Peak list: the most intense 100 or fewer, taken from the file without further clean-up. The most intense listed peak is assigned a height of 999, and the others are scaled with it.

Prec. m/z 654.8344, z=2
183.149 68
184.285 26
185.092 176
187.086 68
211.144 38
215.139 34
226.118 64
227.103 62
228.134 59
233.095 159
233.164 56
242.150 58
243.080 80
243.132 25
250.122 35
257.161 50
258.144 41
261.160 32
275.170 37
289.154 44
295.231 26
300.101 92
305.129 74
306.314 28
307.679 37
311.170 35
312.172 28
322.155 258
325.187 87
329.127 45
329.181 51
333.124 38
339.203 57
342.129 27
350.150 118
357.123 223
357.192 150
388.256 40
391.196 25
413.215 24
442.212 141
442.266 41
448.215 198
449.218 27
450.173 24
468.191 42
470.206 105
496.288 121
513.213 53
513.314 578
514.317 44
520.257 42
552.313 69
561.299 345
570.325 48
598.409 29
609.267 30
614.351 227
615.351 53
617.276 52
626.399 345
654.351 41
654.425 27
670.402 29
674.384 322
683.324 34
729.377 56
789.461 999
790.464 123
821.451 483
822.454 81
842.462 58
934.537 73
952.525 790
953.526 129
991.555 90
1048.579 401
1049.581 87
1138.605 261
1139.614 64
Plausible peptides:
* EMGGLFILGSER (prob. 99%)
Formula: C57H93N15O18S
Share of listed intensity explained: 33%
Bonds covered: 8 of 11
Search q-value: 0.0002
Observed mass: 1307.654 Da
Order not fixed by the main ion series: E1-M2, S10-R12
Identified fragments:
821.451,y7
1048.579,y10
561.299,y5
674.384,y6
357.123,b4-18
448.215,y4
233.095,a2
496.288,y9^2
470.206,b5-18
300.101,b3-18
991.555,y9
1049.581,y10 M+1
822.454,y7 M+1
243.080,b2-18
934.537,y8
228.134,internal-GGL
617.276,b6-18
329.181,y6-17^2
258.144,internal-LGS
449.218,y4 M+1
391.196,y3

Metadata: Species sampled: Chlorobaculum tepidum TLS. The sample: material: extracellular sulfur globules; time: 40 hours post incubation. Digested with trypsin. These are HCD spectra.